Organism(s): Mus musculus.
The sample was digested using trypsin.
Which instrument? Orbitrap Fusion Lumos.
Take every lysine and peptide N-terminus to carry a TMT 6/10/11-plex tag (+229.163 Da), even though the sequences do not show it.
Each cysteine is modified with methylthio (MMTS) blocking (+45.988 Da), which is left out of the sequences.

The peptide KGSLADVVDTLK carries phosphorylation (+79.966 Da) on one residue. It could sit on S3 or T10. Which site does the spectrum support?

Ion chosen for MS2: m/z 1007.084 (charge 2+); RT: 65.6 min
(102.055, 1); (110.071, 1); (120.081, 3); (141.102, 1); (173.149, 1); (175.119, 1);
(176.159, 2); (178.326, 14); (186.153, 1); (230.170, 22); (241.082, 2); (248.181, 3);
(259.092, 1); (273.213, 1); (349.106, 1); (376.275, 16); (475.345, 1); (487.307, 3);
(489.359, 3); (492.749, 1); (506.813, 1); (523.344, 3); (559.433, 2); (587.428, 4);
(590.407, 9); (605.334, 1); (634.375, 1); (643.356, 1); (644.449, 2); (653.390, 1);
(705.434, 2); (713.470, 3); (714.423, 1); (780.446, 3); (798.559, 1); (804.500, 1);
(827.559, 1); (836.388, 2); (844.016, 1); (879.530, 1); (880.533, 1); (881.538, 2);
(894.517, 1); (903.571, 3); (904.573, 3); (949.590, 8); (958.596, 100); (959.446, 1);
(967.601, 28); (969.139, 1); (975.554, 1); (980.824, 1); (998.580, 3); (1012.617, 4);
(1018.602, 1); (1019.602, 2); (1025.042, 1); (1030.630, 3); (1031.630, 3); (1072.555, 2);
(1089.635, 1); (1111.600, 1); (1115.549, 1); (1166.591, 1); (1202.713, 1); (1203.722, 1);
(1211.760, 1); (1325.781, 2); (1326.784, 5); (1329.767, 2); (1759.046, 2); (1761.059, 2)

Modified at S3: KGS(ph)LADVVDTLK. Modification at S3 explains y3 at 590.407, y4 at 705.434 and y6 at 903.571; modification at T10 does not.

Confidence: 0.99
Assignments:
376.275  y1
489.359  y2
590.407  y3
705.434  y4
804.500  y5
903.571  y6
1018.602  y7
1089.635  y8
1202.713  y9
587.428  b1
644.449  b2
605.334  b7 2+
713.470  b3-H3PO4
1012.617  b6-H3PO4
506.813  b6-H3PO4 2+
1325.781  b9-H3PO4
559.433  a1
230.170  cleaved tag
904.573  y6 isotope
1203.722  y9 isotope